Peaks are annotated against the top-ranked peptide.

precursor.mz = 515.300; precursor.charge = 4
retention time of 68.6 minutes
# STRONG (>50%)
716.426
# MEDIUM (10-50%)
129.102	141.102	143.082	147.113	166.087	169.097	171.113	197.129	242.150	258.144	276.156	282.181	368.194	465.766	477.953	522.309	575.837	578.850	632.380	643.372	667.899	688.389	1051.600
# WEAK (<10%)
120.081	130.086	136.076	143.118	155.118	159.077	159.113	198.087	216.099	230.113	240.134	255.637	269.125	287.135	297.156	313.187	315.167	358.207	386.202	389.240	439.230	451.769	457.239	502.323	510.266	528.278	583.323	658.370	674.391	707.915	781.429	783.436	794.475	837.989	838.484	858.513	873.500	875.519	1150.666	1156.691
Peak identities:
y(1)-H2O 129.102
y(1)-NH3 130.086
internal PA-CO 141.102
b(2) 143.082
internal AV-CO 143.118
y(1) 147.113
internal AS 159.077
internal PA 169.097
internal AV 171.113
internal VP 197.129
internal ASG-H2O 198.087
internal ASG 216.099
internal AAS 230.113
b(3) 242.150
y(2)-H2O 258.144
y(2) 276.156
internal PAL 282.181
internal AASG 287.135
b(4) 313.187
internal ASGV 315.167
y(3) 389.240
y(13)+++ 477.953
y(4) 502.323
b(7)-H2O 510.266
b(7) 528.278
y(10)++ 575.837
y(11)++ 632.380
y(12)++ 667.899
y(13)-NH3++ 707.915
y(13)++ 716.426
y(15)++ 794.475
y(16)++ 837.989
y(16)++ isotope 838.484
y(17)++ 873.500
y(9) 1051.600
y(10) 1150.666
Ranking:
* AAVAASGVPALVQARGHIIEK - high
PTMs: none; Molecular formula: C91H156N28O26; Calculated mass: 2057.1746 Da; Backbone bonds with an ion: 15 of 20; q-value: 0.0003; Protein: 60S ribosomal protein L4 (LOC113508986, A0A7E5X5U8); Taxon: Trichoplusia ni; Precursor neutral mass: 2057.171 Da; Stretches of unproven order: Q13-H17

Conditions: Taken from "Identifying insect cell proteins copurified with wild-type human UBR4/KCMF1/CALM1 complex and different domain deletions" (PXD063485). Organism: Trichoplusia ni. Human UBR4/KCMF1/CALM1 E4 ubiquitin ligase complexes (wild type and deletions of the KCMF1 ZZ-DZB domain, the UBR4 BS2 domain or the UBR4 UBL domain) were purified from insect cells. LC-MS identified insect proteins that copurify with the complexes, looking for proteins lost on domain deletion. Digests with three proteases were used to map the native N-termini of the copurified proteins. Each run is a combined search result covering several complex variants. Experimental condition: strain: High Five cells; material: purified recombinant human UBR4/KCMF1/CALM1 complex with copurified insect proteins; extract: HisTrap affinity and size-exclusion purification. enzyme=trypsin. Recorded with HCD fragmentation (instrument: Orbitrap Exploris 480).